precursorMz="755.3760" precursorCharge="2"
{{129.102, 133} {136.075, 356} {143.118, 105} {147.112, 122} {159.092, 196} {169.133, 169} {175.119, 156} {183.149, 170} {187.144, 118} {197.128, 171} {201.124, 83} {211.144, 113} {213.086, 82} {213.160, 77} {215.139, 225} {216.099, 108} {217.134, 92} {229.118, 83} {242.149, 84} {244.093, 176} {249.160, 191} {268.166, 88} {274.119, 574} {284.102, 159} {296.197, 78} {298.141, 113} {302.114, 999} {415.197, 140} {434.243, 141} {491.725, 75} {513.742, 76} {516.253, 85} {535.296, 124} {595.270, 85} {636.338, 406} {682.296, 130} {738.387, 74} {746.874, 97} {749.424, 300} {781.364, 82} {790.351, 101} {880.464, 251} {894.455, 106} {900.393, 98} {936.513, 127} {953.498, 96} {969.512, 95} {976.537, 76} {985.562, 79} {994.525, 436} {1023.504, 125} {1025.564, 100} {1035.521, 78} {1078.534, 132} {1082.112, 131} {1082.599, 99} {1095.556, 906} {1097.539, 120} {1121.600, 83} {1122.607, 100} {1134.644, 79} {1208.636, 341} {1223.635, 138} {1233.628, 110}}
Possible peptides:
#1 DWITNMITTC[+71.0371]LK (75%)
#2 none of these (25%)
Peak annotations: 129.10 [y1-H2O]; 147.11 [y1]; 159.09 [W immonium]; 187.14 [internal-IT-CO]; 197.13 [internal-IT-H2O]; 215.14 [internal-IT]; 216.10 [internal-TN]; 274.12 [a2]; 284.10 [b2-H2O]; 302.11 [b2]; 415.20 [b3]; 434.24 [y3]; 516.25 [b4]; 535.30 [y4]; 636.34 [y5]; 749.42 [y6]; 880.46 [y7]; 1078.53 [y9-NH3]; 1095.56 [y9]; 1208.64 [y10]

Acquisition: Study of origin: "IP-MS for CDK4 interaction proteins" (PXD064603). Species sampled: Homo sapiens. Sample details: strain: HEK-293T; material: cells; genotype: Flag-CDK4 overexpression; treatment: anti-Flag immunoprecipitation; time: 48 h after transfection; extract: Flag M2-agarose pull-down, SDS-PAGE. Digestion of the proteins employed trypsin. MS2 spectra: HCD, acquired on Orbitrap Fusion Lumos.